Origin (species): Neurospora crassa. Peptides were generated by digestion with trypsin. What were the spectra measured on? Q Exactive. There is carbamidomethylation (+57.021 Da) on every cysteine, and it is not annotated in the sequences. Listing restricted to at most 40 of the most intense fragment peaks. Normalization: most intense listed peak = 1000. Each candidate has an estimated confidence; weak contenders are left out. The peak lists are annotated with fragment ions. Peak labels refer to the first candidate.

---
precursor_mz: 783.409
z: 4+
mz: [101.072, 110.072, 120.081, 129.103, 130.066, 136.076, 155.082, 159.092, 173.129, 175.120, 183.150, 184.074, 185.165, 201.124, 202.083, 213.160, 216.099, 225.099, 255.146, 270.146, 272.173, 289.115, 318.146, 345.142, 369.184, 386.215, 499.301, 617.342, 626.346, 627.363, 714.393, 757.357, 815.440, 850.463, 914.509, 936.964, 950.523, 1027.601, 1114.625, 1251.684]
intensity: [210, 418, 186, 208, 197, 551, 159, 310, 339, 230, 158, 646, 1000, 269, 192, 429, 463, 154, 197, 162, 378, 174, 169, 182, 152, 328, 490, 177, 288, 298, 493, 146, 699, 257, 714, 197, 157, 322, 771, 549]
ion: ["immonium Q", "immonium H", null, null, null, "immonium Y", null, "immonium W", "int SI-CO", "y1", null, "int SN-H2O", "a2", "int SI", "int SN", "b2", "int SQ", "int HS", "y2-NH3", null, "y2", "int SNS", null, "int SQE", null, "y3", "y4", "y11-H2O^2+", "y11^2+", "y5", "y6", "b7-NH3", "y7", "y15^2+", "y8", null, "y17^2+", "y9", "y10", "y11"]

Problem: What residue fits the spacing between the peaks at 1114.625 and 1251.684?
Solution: Subtraction gives 137.059, which matches the residue mass of histidine (H) (137.059).

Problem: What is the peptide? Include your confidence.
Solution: LVSNSWSISQESLYATIHSIVTSQINPR
Match probability: 99%